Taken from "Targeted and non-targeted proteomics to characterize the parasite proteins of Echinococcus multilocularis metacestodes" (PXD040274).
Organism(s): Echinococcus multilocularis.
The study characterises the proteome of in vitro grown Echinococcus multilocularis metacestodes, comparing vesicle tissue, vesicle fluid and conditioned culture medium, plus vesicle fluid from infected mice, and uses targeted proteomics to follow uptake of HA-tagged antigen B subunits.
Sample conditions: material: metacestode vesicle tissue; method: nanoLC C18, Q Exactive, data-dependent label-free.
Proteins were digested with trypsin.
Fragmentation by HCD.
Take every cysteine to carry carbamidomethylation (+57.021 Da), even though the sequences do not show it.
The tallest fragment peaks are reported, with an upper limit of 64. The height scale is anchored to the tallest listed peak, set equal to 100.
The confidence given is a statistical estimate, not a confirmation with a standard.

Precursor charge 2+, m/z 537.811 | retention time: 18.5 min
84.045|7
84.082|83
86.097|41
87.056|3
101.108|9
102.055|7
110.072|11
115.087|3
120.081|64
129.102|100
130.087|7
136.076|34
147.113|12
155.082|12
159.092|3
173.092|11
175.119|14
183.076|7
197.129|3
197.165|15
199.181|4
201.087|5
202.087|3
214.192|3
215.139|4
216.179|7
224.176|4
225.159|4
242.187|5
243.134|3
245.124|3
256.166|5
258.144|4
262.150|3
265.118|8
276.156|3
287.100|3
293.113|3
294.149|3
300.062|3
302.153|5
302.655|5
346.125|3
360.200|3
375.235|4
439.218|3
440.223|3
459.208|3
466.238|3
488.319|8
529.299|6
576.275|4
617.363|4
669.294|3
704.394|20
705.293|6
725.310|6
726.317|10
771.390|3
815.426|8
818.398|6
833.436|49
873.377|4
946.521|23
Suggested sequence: KIESEIISR, secure, 99%
Modifications: none
Elemental formula: C46H83N13O16
Calculated mass: 1073.6081 Da
Explained intensity: 43%
Backbone bonds with an ion: 8 of 8
Protein match: FERM domain containing protein 3 (EmuJ_000890800, A0A068YG04)
Organism: Echinococcus multilocularis
Precursor neutral mass: 1073.607 Da
Assignments:
84.045|7 (imm. E-H2O)
84.082|83 (imm. K-NH3)
86.097|41 (imm. L/I)
87.056|3 (unassigned)
101.108|9 (a1)
102.055|7 (imm. E)
110.072|11 (unassigned)
115.087|3 (unassigned)
120.081|64 (unassigned)
129.102|100 (unassigned)
130.087|7 (unassigned)
136.076|34 (unassigned)
147.113|12 (unassigned)
155.082|12 (unassigned)
159.092|3 (unassigned)
173.092|11 (unassigned)
175.119|14 (y1)
183.076|7 (unassigned)
197.129|3 (unassigned)
197.165|15 (unassigned)
199.181|4 (unassigned)
201.087|5 (unassigned)
202.087|3 (unassigned)
214.192|3 (a2)
215.139|4 (unassigned)
216.179|7 (unassigned)
224.176|4 (b2-H2O)
225.159|4 (b2-NH3)
242.187|5 (b2)
243.134|3 (unassigned)
245.124|3 (y2-NH3)
256.166|5 (unassigned)
258.144|4 (unassigned)
262.150|3 (y2)
265.118|8 (unassigned)
276.156|3 (unassigned)
287.100|3 (unassigned)
293.113|3 (unassigned)
294.149|3 (unassigned)
300.062|3 (unassigned)
302.153|5 (unassigned)
302.655|5 (unassigned)
346.125|3 (internal-ESE)
360.200|3 (unassigned)
375.235|4 (y3)
439.218|3 (unassigned)
440.223|3 (unassigned)
459.208|3 (internal-IESE)
466.238|3 (unassigned)
488.319|8 (y4)
529.299|6 (prec-NH3++)
576.275|4 (unassigned)
617.363|4 (y5)
669.294|3 (unassigned)
704.394|20 (y6)
705.293|6 (unassigned)
725.310|6 (unassigned)
726.317|10 (unassigned)
771.390|3 (unassigned)
815.426|8 (y7-H2O)
818.398|6 (unassigned)
833.436|49 (y7)
873.377|4 (unassigned)
946.521|23 (y8)